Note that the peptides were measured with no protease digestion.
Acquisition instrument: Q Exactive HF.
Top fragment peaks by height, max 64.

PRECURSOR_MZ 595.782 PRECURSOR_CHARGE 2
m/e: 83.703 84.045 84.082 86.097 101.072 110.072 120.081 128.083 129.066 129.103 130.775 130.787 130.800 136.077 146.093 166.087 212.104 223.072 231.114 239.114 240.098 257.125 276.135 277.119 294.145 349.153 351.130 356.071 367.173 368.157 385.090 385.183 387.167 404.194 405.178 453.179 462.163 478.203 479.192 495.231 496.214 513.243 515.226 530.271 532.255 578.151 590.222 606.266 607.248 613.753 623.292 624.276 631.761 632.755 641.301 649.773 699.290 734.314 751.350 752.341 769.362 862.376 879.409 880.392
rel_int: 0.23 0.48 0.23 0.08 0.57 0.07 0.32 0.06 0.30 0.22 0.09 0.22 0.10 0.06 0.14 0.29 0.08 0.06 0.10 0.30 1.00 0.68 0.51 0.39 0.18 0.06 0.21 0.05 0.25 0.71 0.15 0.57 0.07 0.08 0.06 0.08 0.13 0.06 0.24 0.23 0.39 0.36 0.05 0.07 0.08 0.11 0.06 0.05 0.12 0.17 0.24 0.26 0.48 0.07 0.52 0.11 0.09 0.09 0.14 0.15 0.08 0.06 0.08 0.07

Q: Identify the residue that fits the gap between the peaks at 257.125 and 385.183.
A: Gap 128.058: glutamine (Q), residue mass 128.059.

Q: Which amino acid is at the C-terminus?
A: F, phenylalanine.

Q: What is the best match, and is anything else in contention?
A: QQQQQQQQF - 99%

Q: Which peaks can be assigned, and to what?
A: immonium Q-NH3 (84.05), a1 (101.07), immonium F (120.08), y1 (166.09), b2-H2O (239.11), b2-NH3 (240.10), b2 (257.13), y2-H2O (276.14), y2-NH3 (277.12), y2 (294.15), b3-H2O (367.17), b3-NH3 (368.16), b3 (385.18), y3-H2O (404.19), y3-NH3 (405.18), b4-H2O (495.23), b4-NH3 (496.21), b4 (513.24), y4-H2O (532.26), b5-H2O (623.29), b5-NH3 (624.28), b5 (641.30), b6-H2O (751.35), b6-NH3 (752.34), b6 (769.36), b7-H2O (879.41), b7-NH3 (880.39)

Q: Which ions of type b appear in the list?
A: b2, b3, b4, b5 and b6.